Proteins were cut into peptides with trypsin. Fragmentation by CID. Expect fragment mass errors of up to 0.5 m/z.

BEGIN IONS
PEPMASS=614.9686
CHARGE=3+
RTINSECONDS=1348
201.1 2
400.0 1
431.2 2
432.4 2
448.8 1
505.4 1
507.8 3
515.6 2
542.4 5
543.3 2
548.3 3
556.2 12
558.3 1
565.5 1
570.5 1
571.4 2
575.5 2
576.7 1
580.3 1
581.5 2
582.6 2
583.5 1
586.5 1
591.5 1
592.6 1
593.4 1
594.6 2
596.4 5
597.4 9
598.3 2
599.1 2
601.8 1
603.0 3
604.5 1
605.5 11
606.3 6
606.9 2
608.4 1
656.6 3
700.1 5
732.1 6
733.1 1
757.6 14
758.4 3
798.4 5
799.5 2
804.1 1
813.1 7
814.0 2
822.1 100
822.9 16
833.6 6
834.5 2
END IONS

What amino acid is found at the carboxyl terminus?
That is arginine (R).

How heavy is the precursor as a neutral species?
The value is 1841.884 Da, the product of (m/z − 1.00728) and 3.

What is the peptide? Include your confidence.
TVEDSSSQIHVNKENR - confident, 99%

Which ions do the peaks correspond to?
201.1 [b2], 581.5 [y15(3+)], 656.6 [y11(2+)], 700.1 [y12(2+)], 757.6 [y13(2+)], 822.1 [y14(2+)]

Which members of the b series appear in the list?
b2.

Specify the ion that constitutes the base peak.
mz=822.1; ion=y14(2+); description=the last 14 residues (EDSSSQIHVNKENR), charge 2+

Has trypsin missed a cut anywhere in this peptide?
1 found, after K13.